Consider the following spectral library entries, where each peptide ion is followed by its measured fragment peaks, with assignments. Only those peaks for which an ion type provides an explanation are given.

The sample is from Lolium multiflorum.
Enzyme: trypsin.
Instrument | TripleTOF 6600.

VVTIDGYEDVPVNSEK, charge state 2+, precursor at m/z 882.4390
171.15 97 a2
199.14 387 b2
282.18 290 b3-H2O
300.19 290 b3
311.17 97 int PVN
363.19 97 y3
477.22 193 y4
527.25 97 int PVNSE
576.31 97 y5
673.35 999 y6
772.41 193 y7
887.48 97 y8
1016.50 97 y9
1236.57 97 y11
1351.60 290 y12
1464.69 97 y13
P(correct): 99%

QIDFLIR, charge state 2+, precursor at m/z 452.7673
120.08 140 F immonium
214.15 95 a2
288.20 242 y2
376.18 51 int IDF
401.29 375 y3
443.76 999 p-H2O^2+
444.25 95 p-NH3^2+
548.36 184 y4
599.32 95 b5-H2O
663.38 713 y5
P(correct): 99%